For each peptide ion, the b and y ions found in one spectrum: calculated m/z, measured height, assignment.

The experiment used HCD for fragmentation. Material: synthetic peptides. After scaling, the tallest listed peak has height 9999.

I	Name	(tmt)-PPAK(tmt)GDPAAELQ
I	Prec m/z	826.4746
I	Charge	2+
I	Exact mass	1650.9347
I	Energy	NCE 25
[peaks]
(147.076 500) (y1);(260.160 500) (y2)
(460.240 100) (y4);(495.313 100) (b3)
(512.813 9999) (b6^2);(561.340 100) (b7^2)
(596.858 900) (b8^2);(628.330 2400) (y6)
(632.377 1400) (b9^2);(696.898 5898) (b10^2)
(753.440 8900) (b11^2);(852.571 200) (b4)
(1024.619 1899) (b6);(1263.746 200) (b9)
(1325.726 200) (y11);(1392.789 200) (b10)

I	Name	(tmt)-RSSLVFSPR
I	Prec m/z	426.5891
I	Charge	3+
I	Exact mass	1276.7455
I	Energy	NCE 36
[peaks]
(175.119 3501) (y1);(193.639 1600) (b1^2)
(237.155 800) (b2^2);(253.640 200) (y4^2)
(272.172 2400) (y2);(280.671 2099) (b3^2)
(337.213 1999) (b4^2);(359.204 3200) (y3)
(386.748 3798) (b5^2);(460.282 3401) (b6^2)
(503.798 2900) (b7^2);(506.272 9999) (y4)
(552.324 600) (b8^2);(560.335 1000) (b3)
(605.341 4299) (y5);(673.419 1500) (b4)
(718.425 900) (y6);(772.488 1500) (b5)
(805.457 900) (y7);(892.489 900) (y8)
(919.556 400) (b6);(1006.588 100) (b7)

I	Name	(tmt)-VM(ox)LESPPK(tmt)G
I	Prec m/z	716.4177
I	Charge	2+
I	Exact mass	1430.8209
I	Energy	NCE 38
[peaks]
(314.205 300) (y4^2);(329.239 4499) (b1)
(433.297 500) (y2);(476.274 1100) (b2)
(530.350 2099) (y3);(589.358 500) (b3)
(627.403 9999) (y4);(678.902 400) (b8^2)
(714.435 3899) (y5);(718.401 1300) (b4)
(805.433 1200) (b5);(843.477 1300) (y6)
(956.561 900) (y7);(1103.597 300) (y8)

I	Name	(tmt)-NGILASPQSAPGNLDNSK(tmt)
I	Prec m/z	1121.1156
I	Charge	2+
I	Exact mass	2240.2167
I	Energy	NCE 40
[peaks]
(344.213 3200) (b1);(376.276 2199) (y1)
(401.235 8197) (b2);(463.308 2199) (y2)
(514.319 9999) (b3);(577.351 4699) (y3)
(627.403 7797) (b4);(692.378 1600) (y4)
(698.440 5600) (b5);(785.472 3501) (b6)
(805.462 900) (y5);(919.505 700) (y6)
(976.526 600) (y7);(1010.583 600) (b8)
(1073.579 5097) (y8);(1097.615 600) (b9)
(1144.616 700) (y9);(1168.652 300) (b10)
(1231.648 500) (y10);(1359.707 100) (y11)
(1456.759 600) (y12);(1543.791 200) (y13)

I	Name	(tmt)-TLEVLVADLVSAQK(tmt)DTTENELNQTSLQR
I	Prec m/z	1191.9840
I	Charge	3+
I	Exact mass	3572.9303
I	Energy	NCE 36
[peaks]
(175.119 3034) (y1);(303.178 899) (y2)
(331.218 4270) (b1);(416.262 449) (y3)
(444.302 3259) (b2);(503.294 1461) (y4)
(573.345 9887) (b3);(604.341 1236) (y5)
(672.413 8539) (b4);(732.400 1124) (y6)
(785.497 9999) (b5);(846.443 2023) (y7)
(884.565 6855) (b6);(955.603 2585) (b7)
(959.527 3034) (y8);(963.587 2359) (b14^2)
(1003.521 2247) (y15^2);(1021.101 6293) (b15^2)
(1067.551 1910) (y16^2);(1070.630 8315) (b8)
(1071.625 3147) (b16^2);(1088.569 1011) (y9)
(1103.069 2247) (y17^2);(1122.149 674) (b17^2)
(1146.585 4382) (y18^2);(1183.714 2472) (b9)
(1196.119 1686) (y19^2);(1202.612 2810) (y10)
(1243.691 1686) (b19^2);(1252.661 6967) (y20^2)
(1282.782 2472) (b10);(1308.213 2023) (b20^2)
(1310.175 1910) (y21^2);(1331.655 1124) (y11)
(1345.693 4494) (y22^2);(1364.755 1124) (b21^2)
(1369.814 1011) (b11);(1395.228 3034) (y23^2)
(1421.776 562) (b22^2);(1432.703 1461) (y12)
(1451.770 2810) (y24^2);(1501.304 1686) (y25^2)
(1533.750 4045) (y13);(1565.825 1349) (y26^2)
(1568.910 225) (b13);(1622.367 1011) (y27^2)
(1636.387 225) (b26^2);(1648.777 1686) (y14)
(1700.417 1011) (b27^2)

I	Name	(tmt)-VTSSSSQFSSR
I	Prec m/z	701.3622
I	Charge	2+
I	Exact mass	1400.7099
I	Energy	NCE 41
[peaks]
(175.119 9999) (y1);(262.151 1000) (y2)
(329.239 3200) (b1);(349.183 700) (y3)
(430.286 1300) (b2);(496.251 600) (y4)
(517.318 1100) (b3);(604.350 1000) (b4)
(624.310 500) (y5);(691.382 1700) (b5)
(778.414 1999) (b6);(885.406 900) (y8)
(906.473 1899) (b7);(972.438 1300) (y9)
(1073.486 2900) (y10);(1227.605 1100) (b10)

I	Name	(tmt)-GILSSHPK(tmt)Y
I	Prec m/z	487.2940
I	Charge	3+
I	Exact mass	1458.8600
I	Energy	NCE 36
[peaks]
(182.081 900) (y1);(287.192 400) (b1)
(318.700 900) (y3^2);(400.276 2199) (b2)
(412.745 100) (b6^2);(513.360 2400) (b3)
(539.339 3000) (y2);(600.392 4299) (b4)
(636.392 9999) (y3);(687.424 5600) (b5)
(824.483 600) (b6)

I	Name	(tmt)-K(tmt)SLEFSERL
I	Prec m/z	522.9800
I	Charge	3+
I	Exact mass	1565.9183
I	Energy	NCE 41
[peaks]
(132.102 1100) (y1);(288.203 3300) (y2)
(294.218 1700) (b1^2);(337.734 2600) (b2^2)
(394.276 2700) (b3^2);(417.246 600) (y3)
(458.797 9999) (b4^2);(504.278 700) (y4)
(532.331 2400) (b5^2);(575.847 1700) (b6^2)
(587.428 500) (b1);(640.369 2099) (b7^2)
(651.346 2500) (y5);(780.389 1000) (y6)
(893.473 300) (y7);(916.587 400) (b4)
(980.505 700) (y8)

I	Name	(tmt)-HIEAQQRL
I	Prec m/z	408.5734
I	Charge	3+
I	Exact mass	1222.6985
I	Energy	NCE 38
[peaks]
(132.102 300) (y1);(184.118 1200) (b1^2)
(240.660 200) (b2^2);(288.203 200) (y2)
(305.182 700) (b3^2);(340.700 200) (b4^2)
(367.229 9999) (b1);(416.262 1000) (y3)
(480.313 1200) (b2);(544.320 900) (y4)
(609.356 600) (b3);(615.357 2199) (y5)
(680.393 200) (b4);(744.400 1200) (y6)

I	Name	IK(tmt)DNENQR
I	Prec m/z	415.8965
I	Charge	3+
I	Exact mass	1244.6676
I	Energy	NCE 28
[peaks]
(175.119 2400) (y1);(236.178 400) (b2^2)
(293.692 600) (b3^2);(303.178 2199) (y2)
(350.713 300) (b4^2);(415.234 600) (b5^2)
(417.220 7001) (y3);(471.349 3100) (b2)
(536.285 200) (b7^2);(546.263 5400) (y4)
(566.799 9999) (y7^2);(586.376 3000) (b3)
(660.306 3000) (y5);(700.419 600) (b4)
(775.333 4399) (y6)

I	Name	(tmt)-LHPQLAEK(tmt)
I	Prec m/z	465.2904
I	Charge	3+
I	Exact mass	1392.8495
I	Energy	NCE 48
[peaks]
(240.660 600) (b2^2);(343.254 9999) (b1)
(353.216 400) (b4^2);(376.276 3100) (y1)
(480.313 7001) (b2);(505.318 1800) (y2)
(576.355 2300) (y3);(577.366 700) (b3)
(689.440 800) (y4);(705.424 100) (b4)

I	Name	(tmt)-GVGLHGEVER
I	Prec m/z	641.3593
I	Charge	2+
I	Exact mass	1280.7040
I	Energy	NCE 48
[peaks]
(175.119 7797) (y1);(287.192 4099) (b1)
(304.162 900) (y2);(347.216 4699) (b5^2)
(363.680 200) (y6^2);(375.727 4099) (b6^2)
(386.260 2199) (b2);(403.230 2400) (y3)
(440.248 1500) (b7^2);(443.282 8100) (b3)
(532.273 300) (y4);(556.366 9999) (b4)
(589.294 1600) (y5);(693.424 700) (b5)
(726.353 700) (y6);(750.446 500) (b6)
(839.437 200) (y7);(879.489 600) (b7)
(896.458 600) (y8);(995.527 200) (y9)

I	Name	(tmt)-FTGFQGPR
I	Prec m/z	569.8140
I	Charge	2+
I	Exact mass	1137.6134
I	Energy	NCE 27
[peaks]
(175.119 3635) (y1);(272.172 1948) (y2)
(329.193 2986) (y3);(377.239 8310) (b1)
(457.252 1039) (y4);(478.286 2727) (b2)
(535.308 4675) (b3);(604.320 1039) (y5)
(661.342 3896) (y6);(682.376 8442) (b4)
(762.389 7919) (y7);(810.435 9999) (b5)
(867.456 8442) (b6);(964.509 1817) (b7)

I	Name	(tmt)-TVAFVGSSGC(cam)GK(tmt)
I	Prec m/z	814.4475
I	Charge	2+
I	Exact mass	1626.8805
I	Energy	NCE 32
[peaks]
(331.218 8197) (b1);(376.276 1700) (y1)
(430.286 8300) (b2);(433.297 2600) (y2)
(490.755 100) (y8^2);(501.323 9999) (b3)
(593.328 1300) (y3);(648.392 9101) (b4)
(650.349 2700) (y4);(737.381 2600) (y5)
(747.460 5698) (b5);(804.482 1899) (b6)
(824.413 2300) (y6);(881.435 9599) (y7)
(891.514 1000) (b7);(978.546 500) (b8)
(980.503 4199) (y8);(1035.567 400) (b9)
(1127.572 3300) (y9);(1195.598 300) (b10)
(1198.609 3200) (y10);(1252.619 200) (b11)
(1297.677 1600) (y11)